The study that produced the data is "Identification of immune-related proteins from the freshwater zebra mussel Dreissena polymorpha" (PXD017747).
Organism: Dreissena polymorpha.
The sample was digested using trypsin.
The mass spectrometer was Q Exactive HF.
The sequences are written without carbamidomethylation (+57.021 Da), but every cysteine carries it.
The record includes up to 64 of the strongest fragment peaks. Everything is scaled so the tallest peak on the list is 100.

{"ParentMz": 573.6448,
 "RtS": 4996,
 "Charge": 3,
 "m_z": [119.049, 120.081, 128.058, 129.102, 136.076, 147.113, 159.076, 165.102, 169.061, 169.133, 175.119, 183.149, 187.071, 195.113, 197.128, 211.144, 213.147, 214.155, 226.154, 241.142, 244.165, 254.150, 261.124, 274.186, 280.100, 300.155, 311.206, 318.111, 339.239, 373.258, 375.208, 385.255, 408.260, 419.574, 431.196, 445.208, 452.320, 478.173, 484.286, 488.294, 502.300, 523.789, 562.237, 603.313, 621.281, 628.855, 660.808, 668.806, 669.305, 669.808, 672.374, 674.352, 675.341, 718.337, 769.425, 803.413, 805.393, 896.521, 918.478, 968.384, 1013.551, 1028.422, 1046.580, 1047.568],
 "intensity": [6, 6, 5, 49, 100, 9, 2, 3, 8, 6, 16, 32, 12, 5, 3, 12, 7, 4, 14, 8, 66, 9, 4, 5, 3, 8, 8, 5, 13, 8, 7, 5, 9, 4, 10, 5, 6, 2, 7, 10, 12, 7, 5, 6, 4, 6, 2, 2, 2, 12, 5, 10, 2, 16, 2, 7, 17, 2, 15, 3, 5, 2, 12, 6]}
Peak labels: y1-H2O = 129.10; imm Y = 136.08; y1 = 147.11; a2 = 159.08; b2-H2O = 169.06; int. PI-CO = 183.15; b2 = 187.07; int. PI = 211.14; y2-H2O = 226.15; y2 = 244.17; int. YP = 261.12; b3 = 300.16; int. MAD = 318.11; int. PIK = 339.24; y3 = 375.21; int. IMAD = 431.20; b4-H2O = 445.21; int. PIKI = 452.32; y4 = 488.29; int. YPIK = 502.30; y9++ = 523.79; y5 = 603.31; y11++ = 628.86; y6 = 674.35; y7 = 805.39; b8-H2O = 896.52; y8 = 918.48; y9 = 1046.58
Best candidate: EGIYPIKIMADLMPK
Conf.: 99%
PTMs: none
Calculated mass: 1717.9147 Da
Error: -1.2 ppm
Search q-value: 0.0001
Source protein: Uncharacterized protein (DPMN_108189, A0A9D4QKP6)
Protein positions: 896-910
Measured neutral mass: 1717.913 Da